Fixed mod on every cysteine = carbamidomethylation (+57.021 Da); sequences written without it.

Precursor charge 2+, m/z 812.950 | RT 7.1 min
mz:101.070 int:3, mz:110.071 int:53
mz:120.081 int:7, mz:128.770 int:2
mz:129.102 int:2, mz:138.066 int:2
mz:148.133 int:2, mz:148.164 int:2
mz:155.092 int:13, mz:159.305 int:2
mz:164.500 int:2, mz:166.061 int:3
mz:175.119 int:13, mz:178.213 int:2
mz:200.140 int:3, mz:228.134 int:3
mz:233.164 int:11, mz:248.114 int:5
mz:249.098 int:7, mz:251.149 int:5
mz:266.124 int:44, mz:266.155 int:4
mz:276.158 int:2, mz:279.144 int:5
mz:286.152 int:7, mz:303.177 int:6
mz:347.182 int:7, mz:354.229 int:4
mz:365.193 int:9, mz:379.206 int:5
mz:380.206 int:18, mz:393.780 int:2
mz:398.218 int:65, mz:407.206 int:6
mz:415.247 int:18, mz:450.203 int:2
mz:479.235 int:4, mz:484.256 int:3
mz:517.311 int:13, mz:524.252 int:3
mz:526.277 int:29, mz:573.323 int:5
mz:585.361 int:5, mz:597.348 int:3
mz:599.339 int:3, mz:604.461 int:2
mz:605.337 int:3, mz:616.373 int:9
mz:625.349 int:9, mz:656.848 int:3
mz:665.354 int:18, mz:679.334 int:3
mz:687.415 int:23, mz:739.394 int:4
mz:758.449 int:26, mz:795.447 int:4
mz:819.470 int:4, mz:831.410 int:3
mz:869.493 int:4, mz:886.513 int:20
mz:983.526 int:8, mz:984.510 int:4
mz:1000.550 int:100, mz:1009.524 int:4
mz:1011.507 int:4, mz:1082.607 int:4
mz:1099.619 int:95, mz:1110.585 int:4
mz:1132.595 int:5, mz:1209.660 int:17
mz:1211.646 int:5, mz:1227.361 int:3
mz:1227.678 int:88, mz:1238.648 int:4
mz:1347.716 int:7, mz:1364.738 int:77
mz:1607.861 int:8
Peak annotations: y1 175.119, y2 303.177, y4 517.311, y5 616.373, y6 687.415, y7 758.449, y8 886.513, y9 1000.550, y10 1099.619, y11 1227.678, y12 1364.738, b3 398.218, b4 526.277, b5 625.349, b6 739.394, b9 1009.524, y2-17 286.152, y5-17 599.339, y8-17 869.493, y9-17 983.526, y10-17 1082.607, y11-18^2+ 605.337, y12-17 1347.716, b3-18 380.206, a2 233.164, a5 597.348, internal QV-28 200.140, internal QV 228.134, internal IH 251.149, internal HQ 266.124, internal HQV 365.193, internal IHQ 379.206, internal HQVN 479.235, imm Q 101.070, imm H 110.071, imm F 120.081
Candidate: FIHQVNQAAVTIQR - confident, 99%
Chemical formula: C72H117N23O20; Share of listed intensity explained: 80%; Backbone bonds with an ion: 11 of 13; Order taken from the database: F1-I2, T11-I12

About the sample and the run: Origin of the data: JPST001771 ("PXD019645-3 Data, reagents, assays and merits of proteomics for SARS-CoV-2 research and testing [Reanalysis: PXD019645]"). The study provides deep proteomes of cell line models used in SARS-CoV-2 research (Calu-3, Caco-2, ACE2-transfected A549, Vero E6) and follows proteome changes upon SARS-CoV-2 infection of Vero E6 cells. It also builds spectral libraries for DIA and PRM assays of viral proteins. The protein sample was treated with trypsin for digestion. Instrument used: Orbitrap Fusion Lumos.